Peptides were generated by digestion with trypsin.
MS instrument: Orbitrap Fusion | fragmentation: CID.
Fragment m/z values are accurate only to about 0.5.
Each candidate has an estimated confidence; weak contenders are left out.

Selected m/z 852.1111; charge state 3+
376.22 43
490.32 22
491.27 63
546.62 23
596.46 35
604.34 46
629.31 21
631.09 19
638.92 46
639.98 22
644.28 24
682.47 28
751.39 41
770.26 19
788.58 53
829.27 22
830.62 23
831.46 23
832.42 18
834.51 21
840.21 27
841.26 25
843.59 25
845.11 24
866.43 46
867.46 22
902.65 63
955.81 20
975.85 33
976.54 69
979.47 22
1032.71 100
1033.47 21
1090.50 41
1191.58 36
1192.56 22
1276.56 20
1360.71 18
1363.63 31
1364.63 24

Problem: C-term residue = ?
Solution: Lysine, K.

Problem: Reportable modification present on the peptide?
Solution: Yes, modified as follows: a TMT 6/10/11-plex tag on K20.

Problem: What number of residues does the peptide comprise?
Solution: It has 20 residues.

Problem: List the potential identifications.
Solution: FVHSENQHLVSPEALDFLDK[+229.1629]
How sure: near certain, 99%

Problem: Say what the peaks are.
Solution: 1032.71 is b18(2+); 491.27 is y2; 902.65 is b16(2+); 788.58 is y12(2+) or b14(2+); 866.43 is y5; 638.92 is y9(2+); 604.34 is y3; 376.22 is y1; 1090.50 is b19(2+); 751.39 is y4; 1191.58 is b10; 596.46 is b10(2+); 975.85 is b17(2+); 1363.63 is y10; 682.47 is y10(2+); 1364.63 is y10 13C; 845.11 is b15(2+); 546.62 is b9(2+); 1192.56 is b10 13C; 490.32 is b8(2+) or y6(2+); 867.46 is y5 13C; 979.47 is y6; 1276.56 is y9; 770.26 is y18(3+)